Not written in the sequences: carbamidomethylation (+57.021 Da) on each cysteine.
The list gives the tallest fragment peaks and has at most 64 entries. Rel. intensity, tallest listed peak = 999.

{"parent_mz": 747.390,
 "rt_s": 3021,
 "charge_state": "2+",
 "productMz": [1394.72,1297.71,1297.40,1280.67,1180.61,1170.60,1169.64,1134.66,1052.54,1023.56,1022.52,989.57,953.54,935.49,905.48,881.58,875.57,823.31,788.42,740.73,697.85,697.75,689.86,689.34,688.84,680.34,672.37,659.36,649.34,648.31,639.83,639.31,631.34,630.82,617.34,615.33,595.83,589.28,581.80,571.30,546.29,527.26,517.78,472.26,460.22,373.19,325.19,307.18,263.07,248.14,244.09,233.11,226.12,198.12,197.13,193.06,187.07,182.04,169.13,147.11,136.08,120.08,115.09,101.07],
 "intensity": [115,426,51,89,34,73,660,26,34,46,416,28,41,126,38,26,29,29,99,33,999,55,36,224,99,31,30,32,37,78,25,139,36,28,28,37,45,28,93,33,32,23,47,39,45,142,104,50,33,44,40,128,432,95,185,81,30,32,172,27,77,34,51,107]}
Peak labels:
* 233.11 = y2 +DV
* 788.42 = y8
* 935.49 = y9 +F
* 1022.52 = y10 +S
* 1394.72 = y13 +PQF
* 697.85 = y13^2
* 197.13 = b2 +VP
* 325.19 = b3 +Q
* 472.26 = b4 +F
* 631.34 = b12^2
* 688.84 = b13^2 +D
* 307.18 = b3-H2O
* 680.34 = b13-NH3^2
* 169.13 = a2
* 187.07 = int. AD
* 198.12 = int. PQ-CO
* 226.12 = int. PQ
* 244.09 = int. GAD
* 373.19 = int. PQF
* 101.07 = imm(Q)
* 120.08 = imm(F)
Top hit: VPQFSFSRLAGADV (high)
Modifications: none; Calculated mass: 1492.7674 Da; Intensity explained: 53%; Protein: Multifunctional protein CAD (CAD, P27708); Taxon: Homo sapiens; Measured neutral mass: 1492.765 Da

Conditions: The sample was obtained from Homo sapiens. Fragmentation: HCD.